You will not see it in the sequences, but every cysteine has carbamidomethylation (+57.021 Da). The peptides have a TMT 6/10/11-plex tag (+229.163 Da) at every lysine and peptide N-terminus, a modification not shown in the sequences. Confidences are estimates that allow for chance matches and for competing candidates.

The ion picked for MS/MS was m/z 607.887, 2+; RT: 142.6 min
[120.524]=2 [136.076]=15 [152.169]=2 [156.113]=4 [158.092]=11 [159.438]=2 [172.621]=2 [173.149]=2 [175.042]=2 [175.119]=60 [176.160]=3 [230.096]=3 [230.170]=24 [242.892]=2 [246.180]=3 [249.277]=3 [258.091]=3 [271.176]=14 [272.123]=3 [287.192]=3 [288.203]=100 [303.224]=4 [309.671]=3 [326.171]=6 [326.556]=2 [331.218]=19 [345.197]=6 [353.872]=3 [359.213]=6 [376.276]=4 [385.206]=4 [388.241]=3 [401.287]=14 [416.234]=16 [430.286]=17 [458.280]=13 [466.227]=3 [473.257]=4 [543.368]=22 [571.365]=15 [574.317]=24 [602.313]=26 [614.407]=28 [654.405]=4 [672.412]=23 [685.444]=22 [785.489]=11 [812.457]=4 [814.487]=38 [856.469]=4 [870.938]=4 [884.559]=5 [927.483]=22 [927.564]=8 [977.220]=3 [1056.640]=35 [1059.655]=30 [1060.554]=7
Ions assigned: {"175.119": "y(1) +R", "288.203": "y(2) +L", "401.287": "y(3) +L", "785.489": "y(7)", "884.559": "y(8) +V", "331.218": "b(1) +T", "430.286": "b(2) +V", "543.368": "b(3) +L", "614.407": "b(4) +A", "685.444": "b(5) +A", "814.487": "b(6) +E", "927.564": "b(7) +L", "158.092": "y(1)-NH3", "271.176": "y(2)-NH3", "303.224": "a(1)", "272.123": "AAE internal", "385.206": "LAAE internal", "230.170": "cleaved tag"}
Suggested sequence: TVLAAELLR
Confidence in the match: 0.99
Alternatives: nothing close
Modifications: only the fixed ones; Intensity explained: 56%; Backbone bonds with an ion: 8 of 8; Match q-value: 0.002; Taxon: Homo sapiens; Neutral mass: 1213.759 Da; Termini: one end was not made by the enzyme

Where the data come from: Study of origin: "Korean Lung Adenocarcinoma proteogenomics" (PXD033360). The sample under study is from Homo sapiens. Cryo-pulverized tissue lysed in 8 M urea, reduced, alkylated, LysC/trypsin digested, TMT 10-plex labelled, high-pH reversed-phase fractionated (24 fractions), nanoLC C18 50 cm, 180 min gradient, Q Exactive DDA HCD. The peptides result from digestion with trypsin. Spectra were acquired by HCD fragmentation; the instrument was Q Exactive.